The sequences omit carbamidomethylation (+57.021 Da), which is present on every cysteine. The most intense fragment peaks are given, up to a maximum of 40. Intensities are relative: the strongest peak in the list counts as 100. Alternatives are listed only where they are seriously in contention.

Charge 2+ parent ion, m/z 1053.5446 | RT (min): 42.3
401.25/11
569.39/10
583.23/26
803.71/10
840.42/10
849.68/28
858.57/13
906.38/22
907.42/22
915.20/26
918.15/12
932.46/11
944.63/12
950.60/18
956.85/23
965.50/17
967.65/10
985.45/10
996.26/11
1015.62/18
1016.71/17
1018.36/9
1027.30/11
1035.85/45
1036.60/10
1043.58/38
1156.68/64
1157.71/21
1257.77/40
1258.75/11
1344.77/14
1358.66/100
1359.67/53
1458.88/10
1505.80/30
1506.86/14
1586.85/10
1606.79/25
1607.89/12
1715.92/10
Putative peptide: AVIERFNNVLTSNGAEITGT (confidence 0.99)
PTMs: none
Calculated mass: 2105.0753 Da
Matched intensity: 39%
Protein: Small ribosomal subunit protein bS6 (rpsF, P21468)
Organism: Bacillus subtilis
Order not fixed by the main ion series: V2-R5, F6-N8, G14-A15, T18-T20
Fragment annotation: y(10)+ = 950.60, y(19)++ = 1018.36, b(5)+ = 569.39, b(8)+ = 944.63, b(9)+ = 1043.58, b(10)+ = 1156.68, b(11)+ = 1257.77, b(12)+ = 1344.77, b(13)+ = 1458.88, b(15)+ = 1586.85, b(16)+ = 1715.92, b(16)++ = 858.57, b(17)++ = 915.20, y(10)-H2O+ = 932.46, a(9)+ = 1015.62, b(10)+ 13C = 1157.71, b(11)+ 13C = 1258.75

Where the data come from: Sample: Bacillus subtilis subsp. subtilis str. 168. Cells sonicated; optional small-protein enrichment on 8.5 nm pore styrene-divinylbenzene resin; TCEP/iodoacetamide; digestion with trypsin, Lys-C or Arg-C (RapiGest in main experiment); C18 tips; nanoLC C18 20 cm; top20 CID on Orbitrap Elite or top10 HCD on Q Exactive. Sample conditions: strain: 168 trp+; material: cells (intracellular proteins); extract: Lys-C digest; method: LTQ Orbitrap Elite, CID. Proteins were proteolysed with trypsin. MS/MS fragmentation: CID. Fragment masses are of low resolution, good to about 0.5 m/z.